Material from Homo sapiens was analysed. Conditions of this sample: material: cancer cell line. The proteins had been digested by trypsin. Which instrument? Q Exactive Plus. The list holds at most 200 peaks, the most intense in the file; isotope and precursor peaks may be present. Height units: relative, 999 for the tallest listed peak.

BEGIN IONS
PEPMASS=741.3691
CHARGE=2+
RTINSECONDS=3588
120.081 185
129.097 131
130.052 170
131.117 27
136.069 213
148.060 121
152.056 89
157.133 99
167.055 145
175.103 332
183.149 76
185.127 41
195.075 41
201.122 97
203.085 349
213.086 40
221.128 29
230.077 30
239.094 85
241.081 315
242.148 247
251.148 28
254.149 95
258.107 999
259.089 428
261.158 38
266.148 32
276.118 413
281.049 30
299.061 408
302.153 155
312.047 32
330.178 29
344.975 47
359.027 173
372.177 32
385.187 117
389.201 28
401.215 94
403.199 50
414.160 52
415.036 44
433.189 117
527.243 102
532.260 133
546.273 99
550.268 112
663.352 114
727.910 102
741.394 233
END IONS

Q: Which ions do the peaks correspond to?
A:
148.060	y1
276.118	y2
389.201	y3
203.085	b2
302.153	b3
403.199	b4
550.268	b5
663.352	b6
130.052	y1-18
258.107	y2-18
259.089	y2-17
372.177	y3-17
385.187	b4-18
532.260	b5-18
157.133	AI-28 internal
185.127	AI internal
201.122	VT internal
242.148	IQ internal
261.158	FI internal
120.081	F immonium

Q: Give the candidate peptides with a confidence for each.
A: MAVTFIGNSTAIQE - 0.99

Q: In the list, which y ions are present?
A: y1, y2 and y3.